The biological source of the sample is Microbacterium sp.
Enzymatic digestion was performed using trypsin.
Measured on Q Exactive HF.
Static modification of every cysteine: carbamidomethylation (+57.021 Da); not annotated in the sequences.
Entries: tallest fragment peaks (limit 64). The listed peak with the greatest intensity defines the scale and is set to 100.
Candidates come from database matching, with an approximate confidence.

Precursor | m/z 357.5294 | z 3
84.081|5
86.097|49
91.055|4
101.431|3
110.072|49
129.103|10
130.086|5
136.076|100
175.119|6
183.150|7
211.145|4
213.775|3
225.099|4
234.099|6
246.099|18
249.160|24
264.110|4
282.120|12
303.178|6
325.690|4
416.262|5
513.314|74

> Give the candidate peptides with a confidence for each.
YIGSHPLAGR
P(correct): 99%
Alternatives: none

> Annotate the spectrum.
mz,ion
175.119,y1
303.178,y3
416.262,y4
513.314,y5
325.690,y6(2+)
249.160,a2
183.150,int PL-CO
211.145,int PL
225.099,int SH
264.110,int GSH-H2O
282.120,int GSH
86.097,immonium L/I
110.072,immonium H
136.076,immonium Y

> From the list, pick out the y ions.
y1, y3, y4, y5 and y6.

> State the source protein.
Prephenate dehydrogenase (PWF71_06115, A0AAJ5VDJ8, Microbacterium maritypicum), residues 127 to 136 (other genes whose proteins hold it: 2).

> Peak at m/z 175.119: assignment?
At m/z 175.119: y1, corresponding to the last residue (R), charge 1+.